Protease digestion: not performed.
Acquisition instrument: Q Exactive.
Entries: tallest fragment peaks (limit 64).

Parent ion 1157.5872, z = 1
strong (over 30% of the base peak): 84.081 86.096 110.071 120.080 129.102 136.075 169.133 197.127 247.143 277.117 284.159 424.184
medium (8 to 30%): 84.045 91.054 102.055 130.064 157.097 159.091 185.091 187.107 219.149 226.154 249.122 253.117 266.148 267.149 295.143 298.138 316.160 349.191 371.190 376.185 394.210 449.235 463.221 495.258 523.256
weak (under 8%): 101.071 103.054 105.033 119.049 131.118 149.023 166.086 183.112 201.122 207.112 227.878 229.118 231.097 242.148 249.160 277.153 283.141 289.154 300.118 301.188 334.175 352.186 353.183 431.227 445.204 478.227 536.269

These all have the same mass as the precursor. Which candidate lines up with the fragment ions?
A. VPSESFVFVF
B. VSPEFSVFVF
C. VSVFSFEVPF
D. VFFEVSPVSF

Option D. For the b and y ions, the match counts are 3 for A, 3 for B, 2 for C and 8 for D.

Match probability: 0.99
Explained peaks: 166.086 = y1, 253.117 = y2, 352.186 = y3, 449.235 = y4, 536.269 = y5, 247.143 = b2, 394.210 = b3, 523.256 = b4, 334.175 = y3-H2O, 431.227 = y4-H2O, 219.149 = a2, 495.258 = a4, 266.148 = int VSP-H2O, 284.159 = int VSP, 371.190 = int SPVS, 376.185 = int FEV, 424.184 = int FFE, 84.045 = E-H2O immonium, 102.055 = E immonium, 120.080 = F immonium